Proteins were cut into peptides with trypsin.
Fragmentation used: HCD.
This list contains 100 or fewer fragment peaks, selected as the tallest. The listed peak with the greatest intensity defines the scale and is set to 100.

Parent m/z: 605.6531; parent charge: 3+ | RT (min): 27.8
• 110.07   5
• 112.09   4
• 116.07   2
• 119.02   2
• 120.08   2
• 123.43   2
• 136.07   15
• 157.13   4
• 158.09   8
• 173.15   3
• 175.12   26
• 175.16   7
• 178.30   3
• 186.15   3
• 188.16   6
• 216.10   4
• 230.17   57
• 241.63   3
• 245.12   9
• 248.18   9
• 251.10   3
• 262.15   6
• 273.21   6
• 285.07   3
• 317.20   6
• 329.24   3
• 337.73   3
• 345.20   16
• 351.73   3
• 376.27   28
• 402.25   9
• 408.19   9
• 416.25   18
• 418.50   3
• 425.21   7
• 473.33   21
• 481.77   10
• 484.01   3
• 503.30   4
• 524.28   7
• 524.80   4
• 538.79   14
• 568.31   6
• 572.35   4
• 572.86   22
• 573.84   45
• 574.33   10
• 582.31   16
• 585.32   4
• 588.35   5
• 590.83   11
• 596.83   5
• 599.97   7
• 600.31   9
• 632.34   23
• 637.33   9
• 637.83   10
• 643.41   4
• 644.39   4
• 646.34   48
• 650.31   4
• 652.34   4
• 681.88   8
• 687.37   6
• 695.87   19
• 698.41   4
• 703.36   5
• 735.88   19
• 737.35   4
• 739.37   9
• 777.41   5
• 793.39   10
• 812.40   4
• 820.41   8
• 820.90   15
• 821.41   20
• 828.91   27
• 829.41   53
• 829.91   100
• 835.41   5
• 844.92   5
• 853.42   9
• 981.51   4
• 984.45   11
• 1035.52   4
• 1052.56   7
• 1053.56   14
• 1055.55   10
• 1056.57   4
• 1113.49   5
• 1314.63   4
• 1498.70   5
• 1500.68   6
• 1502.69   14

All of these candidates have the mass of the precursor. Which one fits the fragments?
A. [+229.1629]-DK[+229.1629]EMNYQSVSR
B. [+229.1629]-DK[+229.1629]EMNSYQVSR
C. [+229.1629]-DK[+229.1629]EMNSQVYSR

C, which is [+229.1629]-DK[+229.1629]EMNSQVYSR.

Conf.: 99%
Fragment assignments: 175.12 y1, 262.15 y2, 425.21 y3, 524.28 y4, 652.34 y5, 739.37 y6, 853.42 y7, 984.45 y8, 1113.49 y9, 735.88 y10^2+, 345.20 b1, 351.73 b2^2+, 416.25 b3^2+, 481.77 b4^2+, 538.79 b5^2+, 582.31 b6^2+, 646.34 b7^2+, 695.87 b8^2+, 777.41 b9^2+, 158.09 y1-NH3, 245.12 y2-NH3, 408.19 y3-NH3, 835.41 y7-H2O, 637.33 b7-H2O^2+, 637.83 b7-NH3^2+, 812.40 b10-NH3^2+, 317.20 a1, 599.97 p-NH3^3+, 112.09 imm. R-NH3, 136.07 imm. Y, 230.17 cleaved tag, 600.31 p-NH3^3+ M+1